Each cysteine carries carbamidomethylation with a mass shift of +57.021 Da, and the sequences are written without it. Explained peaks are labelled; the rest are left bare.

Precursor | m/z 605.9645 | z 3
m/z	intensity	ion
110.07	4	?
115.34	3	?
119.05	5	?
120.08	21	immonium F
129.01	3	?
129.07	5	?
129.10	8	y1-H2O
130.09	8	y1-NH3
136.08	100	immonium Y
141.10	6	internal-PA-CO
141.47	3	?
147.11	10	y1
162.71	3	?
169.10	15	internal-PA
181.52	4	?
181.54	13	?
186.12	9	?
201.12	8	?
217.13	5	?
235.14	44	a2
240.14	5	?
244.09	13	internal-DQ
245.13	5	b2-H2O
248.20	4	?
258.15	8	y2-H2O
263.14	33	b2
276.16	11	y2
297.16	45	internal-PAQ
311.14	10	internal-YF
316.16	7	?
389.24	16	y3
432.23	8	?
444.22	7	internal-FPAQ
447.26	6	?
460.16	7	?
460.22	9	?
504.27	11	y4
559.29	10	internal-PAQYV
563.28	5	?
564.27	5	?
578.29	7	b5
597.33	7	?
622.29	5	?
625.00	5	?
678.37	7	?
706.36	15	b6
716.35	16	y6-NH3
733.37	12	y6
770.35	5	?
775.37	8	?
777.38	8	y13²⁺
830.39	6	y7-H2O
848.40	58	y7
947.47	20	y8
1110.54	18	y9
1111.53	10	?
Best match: VYFPAQYVDQTDLEK - very high, 99%
Modified residues: none
Calculated monoisotopic mass: 1814.8727 Da
Explained intensity: 76%
Bond coverage: 10 of 14
Source protein: Hydroxymethylglutaryl-CoA synthase, mitochondrial (Hmgcs2, P54869)
Protein's organism: Mus musculus
Measured neutral mass: 1814.872 Da
Cleavage: one end was not made by the enzyme
Order not fixed by the main ion series: V1-Y2, F3-A5, Q10-T11

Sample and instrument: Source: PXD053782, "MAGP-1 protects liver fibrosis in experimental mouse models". The specimen is from Mus musculus. Conditions of this sample: material: liver extracellular matrix scaffold; genotype: wild type (Mfap2+/+ littermate); treatment: carbon tetrachloride (CCl4) injection; time: 8 weeks of CCl4; extract: decellularized insoluble matrix, in-solution digest. The peptides come from proteins digested with trypsin. Instrument: LTQ Orbitrap Elite (fragmentation by HCD).